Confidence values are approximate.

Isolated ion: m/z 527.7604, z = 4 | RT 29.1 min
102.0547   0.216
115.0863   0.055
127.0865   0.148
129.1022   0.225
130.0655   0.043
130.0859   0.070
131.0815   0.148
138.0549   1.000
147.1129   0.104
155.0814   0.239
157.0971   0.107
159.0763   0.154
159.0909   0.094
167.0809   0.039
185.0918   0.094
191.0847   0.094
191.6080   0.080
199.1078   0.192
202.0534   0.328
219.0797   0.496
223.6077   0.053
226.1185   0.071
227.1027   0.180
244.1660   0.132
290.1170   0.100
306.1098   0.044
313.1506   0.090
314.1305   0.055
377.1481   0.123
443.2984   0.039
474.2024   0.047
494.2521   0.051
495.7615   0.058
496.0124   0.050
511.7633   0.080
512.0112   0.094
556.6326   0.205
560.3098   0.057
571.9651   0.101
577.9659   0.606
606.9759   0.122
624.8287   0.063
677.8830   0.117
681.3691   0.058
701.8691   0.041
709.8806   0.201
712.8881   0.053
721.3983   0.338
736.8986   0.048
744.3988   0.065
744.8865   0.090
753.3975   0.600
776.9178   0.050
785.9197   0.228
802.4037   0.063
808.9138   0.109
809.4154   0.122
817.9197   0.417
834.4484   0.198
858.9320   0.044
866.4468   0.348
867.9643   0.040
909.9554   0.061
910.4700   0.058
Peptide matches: {"AM[Oxidation]ASPESGLEVRDRM[Oxidation]WLK": 0.95}
Elemental formula: C89H146N26O29S2 | Precursor error: -3.1 ppm | Explained intensity: 71% | Backbone bonds with an ion: 10 of 17 | Protein: Segment polarity protein dishevelled homolog DVL-3 (DVL3, Q92997) | Residues: 418-435 | Taxon: Homo sapiens | Measured neutral mass: 2107.012 Da | Stretches of unproven order: A1-M2, V11-L17
Ion assignments:
102.0547   0.216 "immonium E"
115.0863   0.055 "none"
127.0865   0.148 "none"
129.1022   0.225 "y(1)-H2O"
130.0655   0.043 "none"
130.0859   0.070 "y(1)-NH3"
131.0815   0.148 "int AS-CO"
138.0549   1.000 "none"
147.1129   0.104 "y(1)"
155.0814   0.239 "b(2)-CH4SO"
157.0971   0.107 "int SP-CO"
159.0763   0.154 "int AS"
159.0909   0.094 "immonium W"
167.0809   0.039 "int SP-H2O"
185.0918   0.094 "int SP"
191.0847   0.094 "a(2)"
191.6080   0.080 "none"
199.1078   0.192 "int PE-CO"
202.0534   0.328 "none"
219.0797   0.496 "b(2)"
223.6077   0.053 "none"
226.1185   0.071 "b(3)-CH4SO"
227.1027   0.180 "int PE"
244.1660   0.132 "none"
290.1170   0.100 "b(3)"
306.1098   0.044 "int M[Oxidation]AS"
313.1506   0.090 "b(4)-CH4SO"
314.1305   0.055 "none"
377.1481   0.123 "b(4)"
443.2984   0.039 "none"
474.2024   0.047 "b(5)"
494.2521   0.051 "none"
495.7615   0.058 "none"
496.0124   0.050 "none"
511.7633   0.080 "precursor-CH4SO^4+"
512.0112   0.094 "precursor-CH4SO^4+ isotope"
556.6326   0.205 "none"
560.3098   0.057 "y(8)^2+"
571.9651   0.101 "none"
577.9659   0.606 "y(14)^3+"
606.9759   0.122 "y(15)^3+"
624.8287   0.063 "y(9)^2+"
677.8830   0.117 "y(11)-CH4SO^2+"
681.3691   0.058 "y(10)^2+"
701.8691   0.041 "none"
709.8806   0.201 "y(11)^2+"
712.8881   0.053 "none"
721.3983   0.338 "y(12)-CH4SO^2+"
736.8986   0.048 "none"
744.3988   0.065 "y(12)-H2O^2+"
744.8865   0.090 "y(12)-NH3^2+"
753.3975   0.600 "y(12)^2+"
776.9178   0.050 "none"
785.9197   0.228 "y(13)-CH4SO^2+"
802.4037   0.063 "none"
808.9138   0.109 "y(13)-H2O^2+"
809.4154   0.122 "y(13)-H2O^2+ isotope"
817.9197   0.417 "y(13)^2+"
834.4484   0.198 "y(14)-CH4SO^2+"
858.9320   0.044 "none"
866.4468   0.348 "y(14)^2+"
867.9643   0.040 "none"
909.9554   0.061 "y(15)^2+"
910.4700   0.058 "none"

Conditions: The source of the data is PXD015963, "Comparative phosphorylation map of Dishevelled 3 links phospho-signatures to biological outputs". The biological source of the sample is Homo sapiens. The study maps phosphorylation of human DVL3 induced by eight kinases (CK1ε, NEK2, PLK1, CK2α, RIPK4, PKCδ, TTBK2, Aurora A) to link phospho-signatures to function. FLAG-DVL3 was overexpressed in HEK293T cells alone (two controls per experiment) or with one kinase in three independent experiments. Immunoprecipitated DVL3 was analysed both unenriched (site occupancy) and after TiO2 phosphopeptide enrichment. Sample conditions: strain: HEK293T; material: cells, anti-FLAG immunoprecipitate (DVL3 gel band); genotype: FLAG-DVL3 overexpression; treatment: TTBK2 co-expression; extract: TiO2 phosphopeptide enrichment. Peptides were generated by digestion with trypsin. The fragmentation method was HCD, and the measurements were made on LTQ Orbitrap Elite.